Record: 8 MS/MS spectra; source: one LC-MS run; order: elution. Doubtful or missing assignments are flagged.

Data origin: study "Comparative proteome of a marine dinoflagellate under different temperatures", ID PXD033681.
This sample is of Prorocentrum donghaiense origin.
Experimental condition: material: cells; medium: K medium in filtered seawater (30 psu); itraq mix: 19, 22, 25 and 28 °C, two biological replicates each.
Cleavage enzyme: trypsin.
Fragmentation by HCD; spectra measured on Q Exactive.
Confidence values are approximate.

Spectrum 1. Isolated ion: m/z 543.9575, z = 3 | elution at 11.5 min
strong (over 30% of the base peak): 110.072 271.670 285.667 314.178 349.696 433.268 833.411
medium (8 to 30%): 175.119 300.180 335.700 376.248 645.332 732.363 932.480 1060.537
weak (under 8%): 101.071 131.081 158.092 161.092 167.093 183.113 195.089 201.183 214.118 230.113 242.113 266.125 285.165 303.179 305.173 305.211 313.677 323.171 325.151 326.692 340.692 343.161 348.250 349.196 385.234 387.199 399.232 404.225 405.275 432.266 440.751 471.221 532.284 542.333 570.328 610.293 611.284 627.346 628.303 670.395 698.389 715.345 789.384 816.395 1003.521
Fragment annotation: 175.119 y1 +R, 303.179 y2 +Q, 404.225 y3 +T, 532.284 y4 +Q, 645.332 y5 +P[Oxidation], 323.171 y5++, 732.363 y6 +S, 833.411 y7 +T, 932.480 y8 +V, 1003.521 y9 +A, 1060.537 y10 +G, 376.248 b1 +[iTRAQ8plex]-A, 433.268 b2 +G, 570.328 b3 +H, 285.667 b3++, 627.346 b4 +G, 314.178 b4++, 698.389 b5 +A, 349.696 b5++, 399.232 b6++ +V, 158.092 y1-NH3, 285.165 y2-H2O, 387.199 y3-NH3, 628.303 y5-NH3, 715.345 y6-NH3, 816.395 y7-NH3, 305.173 b4-H2O++, 340.692 b5-H2O++, 440.751 b7-H2O++, 348.250 a1, 405.275 a2, 542.333 a3, 670.395 a5, 167.093 int. GH-CO, 195.089 int. GH, 214.118 int. P[Oxidation]Q-CO, 230.113 int. QT, 242.113 int. P[Oxidation]Q, 266.125 int. HGA, 325.151 int. P[Oxidation]QT-H2O, 343.161 int. P[Oxidation]QT, 471.221 int. P[Oxidation]QTQ, 101.071 imm(Q), 110.072 imm(H), 305.211 cleaved tag
Assignment: [iTRAQ8plex]-AGHGAVTSP[Oxidation]QTQR [0.90]

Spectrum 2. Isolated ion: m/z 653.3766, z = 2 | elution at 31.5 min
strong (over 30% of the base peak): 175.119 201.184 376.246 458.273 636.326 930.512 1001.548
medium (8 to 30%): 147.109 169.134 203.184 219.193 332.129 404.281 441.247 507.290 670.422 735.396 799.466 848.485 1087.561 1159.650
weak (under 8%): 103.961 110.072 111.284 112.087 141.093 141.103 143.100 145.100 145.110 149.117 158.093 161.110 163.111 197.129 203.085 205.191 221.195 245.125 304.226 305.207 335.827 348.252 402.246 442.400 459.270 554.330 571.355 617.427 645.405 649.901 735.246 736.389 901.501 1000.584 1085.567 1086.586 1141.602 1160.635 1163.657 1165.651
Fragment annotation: 175.119 y1 +R, 458.273 y4 +PVS, 571.355 y5 +I, 670.422 y6 +V, 799.466 y7 +E, 930.512 y8 +M, 376.246 b1 +[iTRAQ8plex]-A, 507.290 b2 +M, 636.326 b3 +E, 735.396 b4 +V, 848.485 b5 +I, 158.093 y1-NH3, 245.125 y2-NH3, 441.247 y4-NH3, 554.330 y5-NH3, 348.252 a1, 169.134 int. PV-CO, 197.129 int. PV, 112.087 imm(R-NH3)
Assignment: [iTRAQ8plex]-AMEVIPVSR [0.99]

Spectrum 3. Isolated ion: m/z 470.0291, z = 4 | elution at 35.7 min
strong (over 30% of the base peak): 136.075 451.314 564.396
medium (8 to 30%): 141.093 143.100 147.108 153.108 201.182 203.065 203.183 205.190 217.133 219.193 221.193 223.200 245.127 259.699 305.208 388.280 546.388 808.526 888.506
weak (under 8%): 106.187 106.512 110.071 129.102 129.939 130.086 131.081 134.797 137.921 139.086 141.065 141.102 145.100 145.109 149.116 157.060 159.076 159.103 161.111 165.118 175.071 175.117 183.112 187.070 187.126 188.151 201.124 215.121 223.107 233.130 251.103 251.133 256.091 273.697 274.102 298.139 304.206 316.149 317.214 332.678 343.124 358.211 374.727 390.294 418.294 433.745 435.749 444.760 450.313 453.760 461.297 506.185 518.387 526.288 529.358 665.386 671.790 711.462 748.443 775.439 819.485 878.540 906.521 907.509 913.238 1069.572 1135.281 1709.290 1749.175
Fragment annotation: 451.314 y1 +K[iTRAQ8plex], 564.396 y2 +L, 711.462 y3 +F, 808.526 y4 +P, 546.388 b2 +K[iTRAQ8plex]L, 273.697 b2++, 317.214 b3++ +S, 748.443 b4 +D, 374.727 b4++, 819.485 b5 +A, 906.521 b6 +S, 453.760 b6++, 1069.572 b7 +Y, 529.358 b2-NH3, 888.506 b6-H2O, 444.760 b6-H2O++, 526.288 b7-H2O++, 518.387 a2, 131.081 int. AS-CO, 141.065 int. AS-H2O, 159.076 int. AS, 175.071 int. SD-CO, 187.070 int. DA, 203.065 int. SD, 217.133 int. PF-CO, 245.127 int. PF, 256.091 int. SDA-H2O, 274.102 int. SDA, 298.139 int. LSD-H2O, 316.149 int. LSD, 358.211 int. PFL, 136.075 imm(Y), 305.208 cleaved tag
Assignment: K[iTRAQ8plex]LSDASYPFLK[iTRAQ8plex] [0.70]; alternatively [iTRAQ8plex]-KLSDASYPFLK[iTRAQ8plex] [0.30]

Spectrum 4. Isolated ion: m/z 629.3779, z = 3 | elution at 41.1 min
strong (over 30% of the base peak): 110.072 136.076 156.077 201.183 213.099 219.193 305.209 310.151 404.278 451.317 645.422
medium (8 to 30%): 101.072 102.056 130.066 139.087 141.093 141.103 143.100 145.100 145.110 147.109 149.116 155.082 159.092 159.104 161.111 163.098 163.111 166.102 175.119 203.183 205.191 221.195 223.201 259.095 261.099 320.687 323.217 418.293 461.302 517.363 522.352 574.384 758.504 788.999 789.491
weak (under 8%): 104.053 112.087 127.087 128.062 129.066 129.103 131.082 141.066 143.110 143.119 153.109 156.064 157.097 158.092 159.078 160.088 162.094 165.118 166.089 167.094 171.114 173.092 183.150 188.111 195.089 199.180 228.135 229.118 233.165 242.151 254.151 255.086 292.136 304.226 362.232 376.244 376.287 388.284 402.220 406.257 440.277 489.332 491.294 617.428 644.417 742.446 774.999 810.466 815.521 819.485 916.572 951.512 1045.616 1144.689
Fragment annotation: 156.077 y1 +H, 213.099 y2 +G, 310.151 y3 +P, 742.446 y4 +K[iTRAQ8plex], 404.278 b1 +[iTRAQ8plex]-V, 517.363 b2 +L, 574.384 b3 +G, 645.422 b4 +A, 758.504 b5 +L, 815.521 b6 +G, 916.572 b7 +T, 1045.616 b8 +E, 1144.689 b9 +V, 788.999 b10++ +K[iTRAQ8plex], 195.089 y2-H2O, 376.287 a1, 617.428 a4, 242.151 int. LGA, 102.056 imm(E), 110.072 imm(H), 305.209 cleaved tag
Assignment: [iTRAQ8plex]-VLGALGTEVK[iTRAQ8plex]PGH [0.99]

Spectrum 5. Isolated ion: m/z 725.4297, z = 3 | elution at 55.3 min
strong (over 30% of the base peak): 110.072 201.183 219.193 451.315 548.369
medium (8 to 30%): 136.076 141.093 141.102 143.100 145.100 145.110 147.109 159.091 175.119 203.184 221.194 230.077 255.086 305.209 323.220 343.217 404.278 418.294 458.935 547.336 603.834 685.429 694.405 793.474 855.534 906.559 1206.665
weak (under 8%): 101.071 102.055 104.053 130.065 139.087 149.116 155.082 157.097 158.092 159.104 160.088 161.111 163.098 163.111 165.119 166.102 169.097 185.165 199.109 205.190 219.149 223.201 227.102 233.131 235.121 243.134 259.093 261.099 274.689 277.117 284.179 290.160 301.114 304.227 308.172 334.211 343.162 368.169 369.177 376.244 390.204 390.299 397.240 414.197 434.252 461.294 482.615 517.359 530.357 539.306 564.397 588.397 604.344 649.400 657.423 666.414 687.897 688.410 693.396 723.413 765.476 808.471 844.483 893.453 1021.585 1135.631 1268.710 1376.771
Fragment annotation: 451.315 y1 +K[iTRAQ8plex], 548.369 y2 +P, 274.689 y2++, 685.429 y3 +H, 343.217 y3++, 855.534 y5 +GI, 418.294 b1 +[iTRAQ8plex]-L, 547.336 b2 +E, 694.405 b3 +F, 793.474 b4 +V, 906.559 b5 +I, 1021.585 b6 +N[Deamidated], 1135.631 b7 +N, 1206.665 b8 +A, 1376.771 b10 +IG, 530.357 y2-H2O, 390.299 a1, 666.414 a3, 765.476 a4, 230.077 int. N[Deamidated]N, 235.121 int. HP, 277.117 int. EF, 301.114 int. N[Deamidated]NA, 308.172 int. GIH, 343.162 int. IN[Deamidated]N, 414.197 int. IN[Deamidated]NA, 102.055 imm(E), 110.072 imm(H), 305.209 cleaved tag
Assignment: [iTRAQ8plex]-LEFVIN[Deamidated]NAIGIHPK[iTRAQ8plex] [0.95]; alternatively [iTRAQ8plex]-LEFVINN[Deamidated]AIGIHPK[iTRAQ8plex] [0.05]

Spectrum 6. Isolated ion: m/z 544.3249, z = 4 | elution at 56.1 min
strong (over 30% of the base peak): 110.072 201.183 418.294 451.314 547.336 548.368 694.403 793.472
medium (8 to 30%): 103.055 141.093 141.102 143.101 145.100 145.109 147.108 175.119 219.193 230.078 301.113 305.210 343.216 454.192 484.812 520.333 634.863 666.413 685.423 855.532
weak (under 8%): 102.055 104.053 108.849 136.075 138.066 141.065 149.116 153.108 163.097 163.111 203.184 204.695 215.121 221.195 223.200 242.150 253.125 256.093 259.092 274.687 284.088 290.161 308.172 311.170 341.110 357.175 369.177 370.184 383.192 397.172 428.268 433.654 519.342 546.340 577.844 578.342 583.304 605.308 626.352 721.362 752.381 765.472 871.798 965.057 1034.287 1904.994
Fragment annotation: 451.314 y1 +K[iTRAQ8plex], 548.368 y2 +P, 274.687 y2++, 685.423 y3 +H, 343.216 y3++, 855.532 y5 +GI, 428.268 y5++, 484.812 y6++ +I, 520.333 y7++ +A, 577.844 y8++ +N[Deamidated], 634.863 y9++ +N, 418.294 b1 +[iTRAQ8plex]-L, 547.336 b2 +E, 694.403 b3 +F, 793.472 b4 +V, 626.352 y9-NH3++, 519.342 a2, 666.413 a3, 765.472 a4, 230.078 int. NN[Deamidated], 242.150 int. AIG, 301.113 int. NN[Deamidated]A, 308.172 int. GIH, 357.175 int. N[Deamidated]AIG, 102.055 imm(E), 110.072 imm(H), 305.210 cleaved tag, 578.342 y8++ M+1
Assignment: [iTRAQ8plex]-LEFVINN[Deamidated]AIGIHPK[iTRAQ8plex] [0.85]; alternatively anything else [0.15]

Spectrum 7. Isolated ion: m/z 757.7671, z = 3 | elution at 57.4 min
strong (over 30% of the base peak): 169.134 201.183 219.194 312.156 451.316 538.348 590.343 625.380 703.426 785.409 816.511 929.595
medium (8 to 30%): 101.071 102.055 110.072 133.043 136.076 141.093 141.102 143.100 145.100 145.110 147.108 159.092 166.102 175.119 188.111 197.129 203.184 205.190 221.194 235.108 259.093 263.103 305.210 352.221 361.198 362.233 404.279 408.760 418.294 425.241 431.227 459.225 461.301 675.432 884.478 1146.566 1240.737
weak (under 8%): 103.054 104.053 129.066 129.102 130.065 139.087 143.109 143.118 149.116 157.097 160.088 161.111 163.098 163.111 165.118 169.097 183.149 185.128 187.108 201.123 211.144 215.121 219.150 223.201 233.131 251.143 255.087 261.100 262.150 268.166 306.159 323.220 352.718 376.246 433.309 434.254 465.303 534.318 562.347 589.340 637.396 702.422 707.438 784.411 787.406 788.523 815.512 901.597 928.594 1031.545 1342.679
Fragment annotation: -
Assignment: no confident match

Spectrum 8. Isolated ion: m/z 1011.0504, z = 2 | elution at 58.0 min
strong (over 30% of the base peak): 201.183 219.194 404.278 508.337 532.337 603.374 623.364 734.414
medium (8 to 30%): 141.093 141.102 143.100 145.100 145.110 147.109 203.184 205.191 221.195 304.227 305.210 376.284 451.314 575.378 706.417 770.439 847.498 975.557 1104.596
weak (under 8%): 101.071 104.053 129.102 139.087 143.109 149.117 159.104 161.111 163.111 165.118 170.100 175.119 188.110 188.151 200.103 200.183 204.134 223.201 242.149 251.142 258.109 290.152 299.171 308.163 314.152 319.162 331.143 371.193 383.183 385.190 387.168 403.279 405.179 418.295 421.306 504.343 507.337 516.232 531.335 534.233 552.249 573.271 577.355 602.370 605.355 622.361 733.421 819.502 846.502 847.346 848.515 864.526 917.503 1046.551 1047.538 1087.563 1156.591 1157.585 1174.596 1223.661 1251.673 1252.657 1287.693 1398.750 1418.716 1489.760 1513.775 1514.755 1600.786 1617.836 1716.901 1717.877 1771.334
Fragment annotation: 451.314 y1 +K[iTRAQ8plex], 508.337 y2 +G, 623.364 y3 +N[Deamidated], 770.439 y4 +F, 917.503 y5 +F, 1046.551 y6 +E, 1174.596 y7 +Q, 1287.693 y8 +I, 1418.716 y9 +M, 1489.760 y10 +A, 1617.836 y11 +Q, 404.278 b1 +[iTRAQ8plex]-V, 532.337 b2 +Q, 603.374 b3 +A, 734.414 b4 +M, 847.498 b5 +I, 975.557 b6 +Q, 1104.596 b7 +E, 1251.673 b8 +F, 1398.750 b9 +F, 1513.775 b10 +N[Deamidated], 605.355 y3-H2O, 1156.591 y7-H2O, 1157.585 y7-NH3, 1600.786 y11-NH3, 1087.563 b7-NH3, 376.284 a1, 504.343 a2, 575.378 a3, 706.417 a4, 819.502 a5, 200.103 int. QA, 242.149 int. IQ, 258.109 int. QE, 331.143 int. QAM, 371.193 int. IQE, 101.071 imm(Q), 104.053 imm(M), 305.210 cleaved tag
Assignment: [iTRAQ8plex]-VQAMIQEFFN[Deamidated]GK[iTRAQ8plex] [0.99]